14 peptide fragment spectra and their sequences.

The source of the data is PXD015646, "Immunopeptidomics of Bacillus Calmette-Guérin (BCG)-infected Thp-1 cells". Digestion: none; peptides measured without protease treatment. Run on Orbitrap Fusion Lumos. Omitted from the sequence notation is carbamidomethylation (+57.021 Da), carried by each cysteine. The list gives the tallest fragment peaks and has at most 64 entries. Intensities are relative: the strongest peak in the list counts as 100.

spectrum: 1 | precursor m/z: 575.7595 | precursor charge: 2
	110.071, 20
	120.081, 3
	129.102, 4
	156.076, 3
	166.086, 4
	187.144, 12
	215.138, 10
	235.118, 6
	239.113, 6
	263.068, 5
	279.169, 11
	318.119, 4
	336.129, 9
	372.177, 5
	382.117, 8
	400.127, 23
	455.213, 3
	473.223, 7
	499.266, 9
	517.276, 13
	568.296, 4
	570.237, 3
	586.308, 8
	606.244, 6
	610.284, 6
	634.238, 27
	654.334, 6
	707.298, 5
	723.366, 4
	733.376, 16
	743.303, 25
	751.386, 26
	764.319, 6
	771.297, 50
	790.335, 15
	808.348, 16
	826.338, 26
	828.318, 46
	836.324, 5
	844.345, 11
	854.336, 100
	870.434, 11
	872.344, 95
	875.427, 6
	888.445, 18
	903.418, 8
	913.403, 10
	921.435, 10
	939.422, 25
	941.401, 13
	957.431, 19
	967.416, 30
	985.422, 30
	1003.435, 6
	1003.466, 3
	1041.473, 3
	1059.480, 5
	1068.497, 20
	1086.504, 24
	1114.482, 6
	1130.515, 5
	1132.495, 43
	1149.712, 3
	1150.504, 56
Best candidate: M(ox)DHPHHTLF
Confidence: almost certain, 99%
Mass error: +1.6 ppm
Protein: Serine-protein kinase ATM (ATM, Q13315)
Protein positions: 2550-2558
Identified fragments: 110.07 imm(H), 120.08 imm(F), 166.09 y_1, 187.14 int(TL-CO), 215.14 int(TL), 235.12 int(HP), 239.11 int(HT), 263.07 b_2, 279.17 y_2, 336.13 b_3-CH4SO, 372.18 int(HPH), 382.12 b_3-H2O, 400.13 b_3, 473.22 int(PHHT), 499.27 y_4-H2O, 517.28 y_4, 570.24 b_5-CH4SO, 586.31 int(PHHTL), 606.24 a_5, 634.24 b_5, 654.33 y_5, 707.30 b_6-CH4SO, 733.38 y_6-H2O, 743.30 a_6, 751.39 y_6, 771.30 b_6, 808.35 b_7-CH4SO, 844.35 a_7, 854.34 b_7-H2O, 870.43 y_7-H2O, 872.34 b_7, 888.45 y_7, 921.44 b_8-CH4SO, 957.43 a_8, 967.42 b_8-H2O, 985.42 b_8, 1003.47 y_8, 1150.50 precursor

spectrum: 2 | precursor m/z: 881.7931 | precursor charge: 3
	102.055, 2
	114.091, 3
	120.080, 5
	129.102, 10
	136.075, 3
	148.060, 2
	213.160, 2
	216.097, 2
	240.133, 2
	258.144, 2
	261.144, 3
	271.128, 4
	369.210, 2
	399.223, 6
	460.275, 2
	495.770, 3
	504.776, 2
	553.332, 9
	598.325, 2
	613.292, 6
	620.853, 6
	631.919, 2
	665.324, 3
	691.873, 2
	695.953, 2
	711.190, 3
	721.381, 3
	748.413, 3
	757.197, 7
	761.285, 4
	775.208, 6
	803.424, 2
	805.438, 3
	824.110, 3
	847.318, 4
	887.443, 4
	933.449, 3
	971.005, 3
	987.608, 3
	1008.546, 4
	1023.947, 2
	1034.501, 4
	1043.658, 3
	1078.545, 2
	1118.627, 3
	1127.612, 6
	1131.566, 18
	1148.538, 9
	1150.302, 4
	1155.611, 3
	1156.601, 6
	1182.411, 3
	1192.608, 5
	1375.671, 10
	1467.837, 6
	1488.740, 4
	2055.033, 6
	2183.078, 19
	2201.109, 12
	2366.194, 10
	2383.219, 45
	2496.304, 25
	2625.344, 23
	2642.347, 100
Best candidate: (ac)-VEADRPGKLFIGGLNTETNEKALE
Confidence: almost certain, 99%
Mass error: +0.9 ppm
Identified fragments: 102.06 imm(E), 114.09 a_1, 120.08 imm(F), 148.06 y_1, 261.14 y_2, 271.13 b_2, 460.28 y_4, 495.77 b_9-H2O++, 504.78 b_9++, 613.29 b_5, 691.87 b_13++, 748.41 b_14++, 805.44 b_15++, 933.45 y_8, 971.01 b_18++, 1008.55 b_9, 1034.50 y_9, 1127.61 a_10, 1148.54 y_10, 1155.61 b_10, 1156.60 b_21++, 1375.67 y_13, 1488.74 y_14, 2055.03 b_19, 2366.19 b_22-NH3, 2383.22 b_22, 2496.30 b_23

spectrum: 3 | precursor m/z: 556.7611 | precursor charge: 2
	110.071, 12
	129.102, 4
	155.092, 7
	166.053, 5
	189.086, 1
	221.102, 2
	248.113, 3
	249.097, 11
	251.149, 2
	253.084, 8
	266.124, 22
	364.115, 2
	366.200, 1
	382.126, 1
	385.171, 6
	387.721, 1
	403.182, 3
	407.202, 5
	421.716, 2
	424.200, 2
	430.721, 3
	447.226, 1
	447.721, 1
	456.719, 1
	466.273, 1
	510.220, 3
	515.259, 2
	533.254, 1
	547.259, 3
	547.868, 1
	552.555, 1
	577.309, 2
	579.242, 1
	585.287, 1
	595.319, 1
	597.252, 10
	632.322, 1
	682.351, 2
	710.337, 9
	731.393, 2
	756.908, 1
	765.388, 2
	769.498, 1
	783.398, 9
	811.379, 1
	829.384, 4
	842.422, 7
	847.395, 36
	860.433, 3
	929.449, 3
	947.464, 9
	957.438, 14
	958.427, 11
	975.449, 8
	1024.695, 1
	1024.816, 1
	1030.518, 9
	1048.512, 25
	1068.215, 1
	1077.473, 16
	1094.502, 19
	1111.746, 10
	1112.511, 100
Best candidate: HQHLSKESM(ox)
Confidence: almost certain, 99%
Mass error: -0.4 ppm
Protein: Chromodomain-helicase-DNA-binding protein 4 (CHD4, Q14839)
Protein positions: 1832-1840
Identified fragments: 110.07 imm(H), 166.05 y_1, 189.09 y_2-CH4SO, 248.11 b_2-H2O, 249.10 b_2-NH3, 251.15 int(HL), 253.08 y_2, 266.12 b_2, 364.12 y_3-H2O, 366.20 b_6++, 382.13 y_3, 385.17 b_3-H2O, 403.18 b_3, 421.72 b_7-H2O++, 424.20 y_7++, 430.72 b_7++, 466.27 int(HLSK), 510.22 y_4, 533.25 y_5-CH4SO, 579.24 y_5-H2O, 585.29 b_5-H2O, 597.25 y_5, 710.34 y_6, 731.39 b_6, 783.40 y_7-CH4SO, 829.38 y_7-H2O, 842.42 b_7-H2O, 847.40 y_7, 860.43 b_7, 929.45 b_8-H2O, 947.46 b_8, 957.44 y_8-H2O, 958.43 y_8-NH3, 975.45 y_8, 1112.51 precursor

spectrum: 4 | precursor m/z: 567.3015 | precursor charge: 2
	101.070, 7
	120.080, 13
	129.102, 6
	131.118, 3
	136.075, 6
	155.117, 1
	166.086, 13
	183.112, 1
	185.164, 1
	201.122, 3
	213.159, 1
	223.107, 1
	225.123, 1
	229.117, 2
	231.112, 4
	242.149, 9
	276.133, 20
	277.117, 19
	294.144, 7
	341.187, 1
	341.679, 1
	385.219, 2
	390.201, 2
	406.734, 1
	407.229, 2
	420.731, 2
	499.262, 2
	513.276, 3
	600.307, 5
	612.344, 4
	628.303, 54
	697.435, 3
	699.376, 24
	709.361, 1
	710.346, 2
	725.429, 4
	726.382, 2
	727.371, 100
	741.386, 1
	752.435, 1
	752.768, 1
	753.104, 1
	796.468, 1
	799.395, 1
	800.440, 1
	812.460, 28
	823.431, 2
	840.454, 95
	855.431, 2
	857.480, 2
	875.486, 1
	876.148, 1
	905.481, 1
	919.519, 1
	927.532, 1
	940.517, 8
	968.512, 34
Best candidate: DLRNEVLQF
Confidence: almost certain, 99%
Mass error: +0.7 ppm
Protein: Zinc finger protein ZPR1 (ZPR1, O75312)
Protein positions: 247-255
Identified fragments: 101.07 imm(Q), 120.08 imm(F), 166.09 y_1, 185.16 int(VL-CO), 201.12 a_2, 213.16 int(VL), 229.12 b_2, 242.15 int(LQ), 276.13 y_2-H2O, 277.12 y_2-NH3, 294.14 y_2, 385.22 b_3, 390.20 y_3-NH3, 407.23 y_3, 420.73 b_7++, 499.26 b_4, 513.28 int(LRNE), 600.31 a_5, 628.30 b_5, 699.38 a_6, 709.36 b_6-H2O, 710.35 b_6-NH3, 727.37 b_6, 812.46 a_7, 823.43 b_7-NH3, 840.45 b_7, 905.48 y_7, 940.52 a_8, 968.51 b_8

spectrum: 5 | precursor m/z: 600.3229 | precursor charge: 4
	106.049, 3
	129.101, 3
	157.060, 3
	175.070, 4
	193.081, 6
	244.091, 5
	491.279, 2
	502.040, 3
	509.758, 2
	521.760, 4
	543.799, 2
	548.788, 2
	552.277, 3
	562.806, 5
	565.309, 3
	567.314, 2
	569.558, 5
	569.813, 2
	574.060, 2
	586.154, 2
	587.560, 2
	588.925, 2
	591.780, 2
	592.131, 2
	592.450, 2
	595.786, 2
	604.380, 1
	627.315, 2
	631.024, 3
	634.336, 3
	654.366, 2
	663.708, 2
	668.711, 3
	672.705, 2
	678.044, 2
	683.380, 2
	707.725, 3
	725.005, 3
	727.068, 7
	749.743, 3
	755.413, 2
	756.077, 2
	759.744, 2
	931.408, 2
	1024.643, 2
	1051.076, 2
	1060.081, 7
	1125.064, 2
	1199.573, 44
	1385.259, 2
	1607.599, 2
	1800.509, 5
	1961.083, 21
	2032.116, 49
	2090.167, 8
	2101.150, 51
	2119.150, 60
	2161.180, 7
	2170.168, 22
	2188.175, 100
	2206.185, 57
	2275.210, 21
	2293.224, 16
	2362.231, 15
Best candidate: RHGFREGTTPKPKRAAVAASSSS
Confidence: highly likely, 90%
Mass error: -0.0 ppm
Protein: Large ribosomal subunit protein eL37 (RPL37, P61927)
Protein positions: 75-97
Identified fragments: 106.05 y_1, 175.07 y_2-H2O, 193.08 y_2, 521.76 b_9++, 634.34 b_11++, 678.04 b_19+++, 1051.08 b_20-H2O++, 1060.08 b_20++, 1961.08 b_18, 2032.12 b_19, 2101.15 b_20-H2O, 2119.15 b_20, 2188.18 b_21-H2O, 2206.19 b_21, 2275.21 b_22-H2O, 2293.22 b_22

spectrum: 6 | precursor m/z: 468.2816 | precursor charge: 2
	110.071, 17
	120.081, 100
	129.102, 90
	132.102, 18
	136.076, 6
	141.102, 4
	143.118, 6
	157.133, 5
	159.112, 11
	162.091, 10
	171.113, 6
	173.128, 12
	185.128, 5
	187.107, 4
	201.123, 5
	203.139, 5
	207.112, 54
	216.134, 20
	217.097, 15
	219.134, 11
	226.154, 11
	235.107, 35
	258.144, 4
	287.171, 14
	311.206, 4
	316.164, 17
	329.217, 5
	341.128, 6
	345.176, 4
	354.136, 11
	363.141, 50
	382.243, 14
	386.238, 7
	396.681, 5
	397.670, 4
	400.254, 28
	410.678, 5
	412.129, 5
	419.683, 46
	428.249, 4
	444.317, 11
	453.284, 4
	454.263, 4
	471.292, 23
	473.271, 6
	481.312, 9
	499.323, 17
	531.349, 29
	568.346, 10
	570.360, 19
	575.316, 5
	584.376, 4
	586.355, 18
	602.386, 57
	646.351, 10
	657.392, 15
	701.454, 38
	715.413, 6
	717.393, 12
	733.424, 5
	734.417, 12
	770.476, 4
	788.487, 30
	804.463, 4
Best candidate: FSVASKLAL
Confidence: almost certain, 99%
Mass error: -0.1 ppm
Protein: Zinc finger protein 672 (ZNF672, Q499Z4)
Protein positions: 376-384
Identified fragments: 120.08 imm(F), 132.10 y_1, 143.12 int(VA-CO), 159.11 int(SV-CO), 171.11 int(VA), 185.13 y_2-H2O, 187.11 int(SV), 203.14 y_2, 207.11 a_2, 216.13 int(SK), 217.10 b_2-H2O, 235.11 b_2, 258.14 int(SVA), 287.17 int(ASK), 311.21 int(SKL-H2O), 316.16 b_3-H2O, 329.22 int(SKL), 345.18 int(SVAS), 386.24 y_8-NH3++, 400.25 int(ASKL), 444.32 y_4, 531.35 y_5, 584.38 y_6-H2O, 602.39 y_6, 701.45 y_7, 715.41 b_7-H2O, 733.42 b_7, 770.48 y_8-H2O, 788.49 y_8, 804.46 b_8

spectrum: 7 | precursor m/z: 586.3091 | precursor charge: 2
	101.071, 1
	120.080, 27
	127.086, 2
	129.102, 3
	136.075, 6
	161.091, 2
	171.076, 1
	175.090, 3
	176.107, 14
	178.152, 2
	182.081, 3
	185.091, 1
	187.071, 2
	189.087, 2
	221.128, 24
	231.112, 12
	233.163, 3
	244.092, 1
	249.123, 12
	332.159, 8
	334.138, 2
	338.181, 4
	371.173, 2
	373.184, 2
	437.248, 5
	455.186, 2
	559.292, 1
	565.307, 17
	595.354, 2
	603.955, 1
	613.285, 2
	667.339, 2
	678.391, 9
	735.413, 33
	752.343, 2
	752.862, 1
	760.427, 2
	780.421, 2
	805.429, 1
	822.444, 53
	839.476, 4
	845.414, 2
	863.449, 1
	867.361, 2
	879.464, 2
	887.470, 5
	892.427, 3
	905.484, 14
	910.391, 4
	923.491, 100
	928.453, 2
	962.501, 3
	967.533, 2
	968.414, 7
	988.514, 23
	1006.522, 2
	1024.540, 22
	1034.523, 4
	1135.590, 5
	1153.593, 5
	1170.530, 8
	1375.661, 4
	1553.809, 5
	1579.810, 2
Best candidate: FTTSGIQVRY
Confidence: almost certain, 99%
Mass error: +0.3 ppm
Protein: AP-1 complex subunit mu-1 (AP1M1, Q9BXS5)
Protein positions: 385-394
Identified fragments: 101.07 imm(Q), 120.08 imm(F), 136.08 imm(Y), 161.09 int(TS-CO), 171.08 int(TS-H2O), 182.08 y_1, 189.09 int(TS), 221.13 a_2, 231.11 b_2-H2O, 249.12 b_2, 332.16 b_3-H2O, 338.18 y_2, 437.25 y_3, 565.31 y_4, 678.39 y_5, 735.41 y_6, 822.44 y_7, 905.48 y_8-H2O, 923.49 y_8, 1006.52 y_9-H2O, 1024.54 y_9

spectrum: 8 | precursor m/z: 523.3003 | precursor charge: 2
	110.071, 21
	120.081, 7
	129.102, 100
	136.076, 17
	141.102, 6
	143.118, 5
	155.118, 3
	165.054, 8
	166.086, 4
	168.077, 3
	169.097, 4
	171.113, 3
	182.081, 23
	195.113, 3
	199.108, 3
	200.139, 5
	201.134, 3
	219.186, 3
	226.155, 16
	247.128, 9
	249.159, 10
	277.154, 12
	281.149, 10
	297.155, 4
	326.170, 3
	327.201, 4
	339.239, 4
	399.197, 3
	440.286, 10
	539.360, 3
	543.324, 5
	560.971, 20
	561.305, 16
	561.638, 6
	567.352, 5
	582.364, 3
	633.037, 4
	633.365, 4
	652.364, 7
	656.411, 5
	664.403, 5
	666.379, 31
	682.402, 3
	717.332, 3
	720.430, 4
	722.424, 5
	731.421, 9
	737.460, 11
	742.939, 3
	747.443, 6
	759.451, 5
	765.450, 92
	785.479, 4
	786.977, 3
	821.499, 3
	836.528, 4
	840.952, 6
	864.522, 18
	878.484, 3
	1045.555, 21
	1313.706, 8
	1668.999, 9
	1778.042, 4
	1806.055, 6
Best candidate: TPKLPEVVY
Confidence: almost certain, 99%
Mass error: +0.5 ppm
Protein: Peregrin (BRPF1, P55201)
Protein positions: 173-181
Identified fragments: 136.08 imm(Y), 171.11 a_2, 182.08 y_1, 199.11 b_2, 281.15 y_2, 326.17 int(PEV), 327.20 b_3, 339.24 int(PKL), 440.29 b_4, 664.40 int(PKLPEV), 666.38 b_6, 737.46 a_7, 747.44 b_7-H2O, 765.45 b_7, 836.53 a_8, 864.52 b_8

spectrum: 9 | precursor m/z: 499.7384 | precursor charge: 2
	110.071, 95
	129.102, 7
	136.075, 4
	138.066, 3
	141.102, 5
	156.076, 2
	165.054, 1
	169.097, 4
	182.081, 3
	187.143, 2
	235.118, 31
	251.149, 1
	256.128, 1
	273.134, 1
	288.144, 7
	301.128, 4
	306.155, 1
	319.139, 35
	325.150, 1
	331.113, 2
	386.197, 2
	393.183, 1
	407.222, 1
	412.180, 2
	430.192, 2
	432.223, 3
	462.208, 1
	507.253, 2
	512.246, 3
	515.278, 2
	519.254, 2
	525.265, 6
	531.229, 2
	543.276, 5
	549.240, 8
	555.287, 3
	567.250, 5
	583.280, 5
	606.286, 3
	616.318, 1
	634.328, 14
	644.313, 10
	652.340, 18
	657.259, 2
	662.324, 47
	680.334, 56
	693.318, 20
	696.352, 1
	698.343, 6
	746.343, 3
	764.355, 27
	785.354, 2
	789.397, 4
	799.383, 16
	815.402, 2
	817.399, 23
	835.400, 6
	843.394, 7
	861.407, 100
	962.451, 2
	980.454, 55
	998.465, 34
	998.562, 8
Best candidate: HPASSSLHY
Confidence: almost certain, 99%
Mass error: +0.5 ppm
Protein: Branched-chain-amino-acid aminotransferase, mitochondrial (BCAT2, O15382)
Protein positions: 89-97
Identified fragments: 110.07 imm(H), 136.08 imm(Y), 141.10 int(PA-CO), 169.10 int(PA), 182.08 y_1, 235.12 b_2, 251.15 int(LH), 256.13 int(PAS), 288.14 b_3-H2O, 301.13 y_2-H2O, 306.16 b_3, 319.14 y_2, 393.18 b_4, 430.19 int(PASSS), 432.22 y_3, 462.21 b_5-H2O, 519.25 y_4, 543.28 int(PASSSL), 549.24 b_6-H2O, 567.25 b_6, 606.29 y_5, 652.34 a_7, 662.32 b_7-H2O, 680.33 b_7, 693.32 y_6, 746.34 y_7-H2O, 764.36 y_7, 789.40 a_8, 799.38 b_8-H2O, 817.40 b_8, 843.39 y_8-H2O, 861.41 y_8, 998.47 precursor

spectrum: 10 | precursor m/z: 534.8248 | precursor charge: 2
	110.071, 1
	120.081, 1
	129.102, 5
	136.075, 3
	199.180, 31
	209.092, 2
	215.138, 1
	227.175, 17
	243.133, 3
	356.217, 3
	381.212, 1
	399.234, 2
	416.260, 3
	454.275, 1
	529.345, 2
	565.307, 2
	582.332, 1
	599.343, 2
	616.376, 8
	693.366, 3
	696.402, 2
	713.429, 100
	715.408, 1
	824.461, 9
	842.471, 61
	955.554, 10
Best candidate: IIEPSLRQL
Confidence: almost certain, 99%
Mass error: +1.1 ppm
Protein: Ubiquitin-ribosomal protein eL40 fusion protein (UBA52, P62987)
Protein positions: 77-85
Identified fragments: 199.18 a_2, 227.18 b_2, 243.13 y_2-NH3, 356.22 b_3, 399.23 y_3-NH3, 416.26 y_3, 454.28 int(PSLR), 529.35 y_4, 582.33 int(PSLRQ), 616.38 y_5, 696.40 y_6-NH3, 713.43 y_6, 824.46 y_7-H2O, 842.47 y_7, 955.55 y_8

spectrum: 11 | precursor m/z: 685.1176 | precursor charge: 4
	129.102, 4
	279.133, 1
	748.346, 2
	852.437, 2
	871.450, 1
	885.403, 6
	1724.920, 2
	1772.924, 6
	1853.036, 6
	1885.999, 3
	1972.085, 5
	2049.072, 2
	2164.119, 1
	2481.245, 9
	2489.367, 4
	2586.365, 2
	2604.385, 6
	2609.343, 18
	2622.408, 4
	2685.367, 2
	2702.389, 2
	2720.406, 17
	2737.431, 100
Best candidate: KKGNFNYIEFTRILKHGAKDKDD
Confidence: highly likely, 90%
Mass error: +2.4 ppm
Identified fragments: 129.10 b_2++, 748.35 y_7, 852.44 b_7, 885.40 y_8, 1772.92 y_15, 1853.04 b_15, 1886.00 y_16, 1972.09 b_16-H2O, 2049.07 y_17, 2481.25 y_21, 2489.37 b_21, 2586.37 b_22-H2O, 2604.39 b_22, 2609.34 y_22, 2737.43 precursor

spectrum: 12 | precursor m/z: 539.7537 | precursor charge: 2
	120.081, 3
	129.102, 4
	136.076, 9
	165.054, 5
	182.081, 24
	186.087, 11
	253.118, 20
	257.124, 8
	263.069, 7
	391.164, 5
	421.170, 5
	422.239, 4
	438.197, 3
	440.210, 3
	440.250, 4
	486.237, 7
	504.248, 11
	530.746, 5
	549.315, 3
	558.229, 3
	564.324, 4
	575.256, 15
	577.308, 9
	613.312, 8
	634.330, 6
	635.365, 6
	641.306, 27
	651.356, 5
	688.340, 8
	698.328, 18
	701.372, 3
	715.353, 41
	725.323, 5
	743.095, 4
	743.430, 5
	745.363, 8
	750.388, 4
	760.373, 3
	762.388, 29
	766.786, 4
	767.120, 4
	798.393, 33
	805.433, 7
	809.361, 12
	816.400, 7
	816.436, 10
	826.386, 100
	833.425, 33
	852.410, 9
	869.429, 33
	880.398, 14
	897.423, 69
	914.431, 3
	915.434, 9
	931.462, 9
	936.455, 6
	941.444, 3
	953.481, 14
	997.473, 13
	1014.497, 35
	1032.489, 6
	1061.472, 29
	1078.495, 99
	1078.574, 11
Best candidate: M(ox)DKIHGQAY
Confidence: almost certain, 99%
Mass error: +1.4 ppm
Protein: Zinc finger MYM-type protein 1 (ZMYM1, Q5SVZ6)
Protein positions: 708-716
Identified fragments: 136.08 imm(Y), 182.08 y_1, 186.09 int(GQ), 253.12 y_2, 257.12 int(GQA), 263.07 b_2, 391.16 b_3, 421.17 y_4-NH3, 438.20 y_4, 440.21 b_8-H2O++, 440.25 b_4-CH4SO, 486.24 b_4-H2O, 504.25 b_4, 530.75 precursor-H2O++, 558.23 y_5-NH3, 575.26 y_5, 577.31 b_5-CH4SO, 613.31 a_5, 634.33 b_6-CH4SO, 641.31 b_5, 688.34 y_6, 698.33 b_6, 762.39 b_7-CH4SO, 798.39 a_7, 809.36 b_7-NH3, 816.44 y_7, 826.39 b_7, 833.43 b_8-CH4SO, 869.43 a_8, 880.40 b_8-NH3, 897.42 b_8, 914.43 y_8-NH3, 931.46 y_8, 1078.50 precursor

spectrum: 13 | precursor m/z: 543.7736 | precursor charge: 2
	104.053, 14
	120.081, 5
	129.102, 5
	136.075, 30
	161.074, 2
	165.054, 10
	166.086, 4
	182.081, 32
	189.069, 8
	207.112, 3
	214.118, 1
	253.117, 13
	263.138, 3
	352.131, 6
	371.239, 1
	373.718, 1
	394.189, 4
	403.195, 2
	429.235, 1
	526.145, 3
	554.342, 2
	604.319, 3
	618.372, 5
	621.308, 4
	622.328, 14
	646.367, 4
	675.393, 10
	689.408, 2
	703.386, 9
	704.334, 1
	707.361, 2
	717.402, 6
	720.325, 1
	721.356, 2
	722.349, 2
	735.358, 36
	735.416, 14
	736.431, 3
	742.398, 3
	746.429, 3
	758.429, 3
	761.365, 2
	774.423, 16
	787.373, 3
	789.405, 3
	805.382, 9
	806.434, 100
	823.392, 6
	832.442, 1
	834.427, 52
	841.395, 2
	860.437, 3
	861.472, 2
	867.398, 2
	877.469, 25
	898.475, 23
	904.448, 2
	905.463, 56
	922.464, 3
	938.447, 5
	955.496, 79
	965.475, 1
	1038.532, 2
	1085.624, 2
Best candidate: MGYIRNVAY
Confidence: almost certain, 99%
Mass error: -0.1 ppm
Protein: Focadhesin (FOCAD, Q5VW36)
Protein positions: 1648-1656
Identified fragments: 104.05 imm(M), 136.08 imm(Y), 161.07 a_2, 182.08 y_1, 189.07 b_2, 214.12 int(NV), 253.12 y_2, 352.13 b_3, 622.33 y_5, 707.36 a_6, 735.36 b_6, 735.42 y_6, 806.43 a_7, 834.43 b_7, 877.47 a_8, 898.48 y_7, 905.46 b_8, 955.50 y_8

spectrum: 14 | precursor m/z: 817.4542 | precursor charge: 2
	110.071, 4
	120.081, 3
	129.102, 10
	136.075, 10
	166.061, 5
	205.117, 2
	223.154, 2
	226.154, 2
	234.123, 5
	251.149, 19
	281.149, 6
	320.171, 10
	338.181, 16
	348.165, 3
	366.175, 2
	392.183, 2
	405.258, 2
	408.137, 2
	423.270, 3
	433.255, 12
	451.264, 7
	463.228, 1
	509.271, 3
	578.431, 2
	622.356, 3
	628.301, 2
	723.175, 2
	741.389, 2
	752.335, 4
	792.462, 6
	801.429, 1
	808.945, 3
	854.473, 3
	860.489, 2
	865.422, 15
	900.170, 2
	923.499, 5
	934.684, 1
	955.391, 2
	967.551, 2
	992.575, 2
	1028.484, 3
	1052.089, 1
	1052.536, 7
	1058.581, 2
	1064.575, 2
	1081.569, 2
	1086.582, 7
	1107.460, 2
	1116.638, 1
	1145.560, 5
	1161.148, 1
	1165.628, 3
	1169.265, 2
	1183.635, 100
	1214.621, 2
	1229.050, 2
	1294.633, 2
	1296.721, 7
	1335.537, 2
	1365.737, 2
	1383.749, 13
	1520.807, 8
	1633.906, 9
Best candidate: IHSLPPEGKLGIMEL
Confidence: almost certain, 99%
Mass error: +1.8 ppm
Protein: Cytochrome c oxidase subunit 8A, mitochondrial (COX8A, P10176)
Protein positions: 26-40
Identified fragments: 110.07 imm(H), 223.15 a_2, 251.15 b_2, 320.17 b_3-H2O, 338.18 b_3, 392.18 y_3, 423.27 a_4, 433.26 b_4-H2O, 451.26 b_4, 509.27 int(PPEGK), 622.36 int(PPEGKL), 860.49 y_8, 1086.58 y_10, 1165.63 y_11-H2O, 1183.64 y_11, 1296.72 y_12, 1365.74 y_13-H2O, 1383.75 y_13, 1520.81 y_14